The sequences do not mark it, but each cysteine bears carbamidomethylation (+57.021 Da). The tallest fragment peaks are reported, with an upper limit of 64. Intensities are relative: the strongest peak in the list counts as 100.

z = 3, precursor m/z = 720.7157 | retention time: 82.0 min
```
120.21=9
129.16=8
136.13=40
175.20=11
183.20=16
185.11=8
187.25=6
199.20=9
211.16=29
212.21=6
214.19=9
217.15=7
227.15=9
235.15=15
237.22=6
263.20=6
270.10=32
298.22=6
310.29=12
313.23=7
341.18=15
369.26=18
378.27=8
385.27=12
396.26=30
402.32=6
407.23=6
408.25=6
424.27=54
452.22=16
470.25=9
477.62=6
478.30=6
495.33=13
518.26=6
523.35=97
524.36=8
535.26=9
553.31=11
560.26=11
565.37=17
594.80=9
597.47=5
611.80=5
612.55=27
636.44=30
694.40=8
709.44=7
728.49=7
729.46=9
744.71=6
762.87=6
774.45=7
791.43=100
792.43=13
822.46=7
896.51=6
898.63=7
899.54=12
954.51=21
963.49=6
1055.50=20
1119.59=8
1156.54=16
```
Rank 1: (+26.02)-LAVNVIPGDVTTYPEYVQR, 90%
PTMs: an acetaldehyde adduct on the N-terminus
Calculated monoisotopic mass: 2159.1263 Da
Error: -0.5 ppm
Cleavages seen: 13 of 18
Source protein: Uncharacterized protein (SPN3US_0065, G5DEF8)
Residues: 116-134
Protein's organism: Salmonella phage
Precursor neutral mass: 2159.125 Da
Order taken from the database: L1-A2, P7-V10, V17-Q18
Fragment assignments:
175.20: y1
402.32: y3
565.37: y4
694.40: y5
791.43: y6
954.51: y7
1055.50: y8
1156.54: y9
762.87: y13^2
211.16: b2
310.29: b3
424.27: b4
523.35: b5
636.44: b6
553.31: b11^2
385.27: y3-NH3
774.45: y6-NH3
407.23: b4-NH3
594.80: b12-H2O^2
183.20: a2
495.33: a5
396.26: y6^2 or a4
136.13: Imm-Y
524.36: b5 M+1
792.43: y6 M+1

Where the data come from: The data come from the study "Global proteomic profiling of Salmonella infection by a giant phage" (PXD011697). Biological source: Salmonella phage SPN3US. The sample: material: cells; medium: M9CA medium with glucose. Proteolysis was carried out with trypsin. Instrument = Orbitrap Fusion Lumos. Fragments were measured at unit resolution, so match them within 0.5 m/z.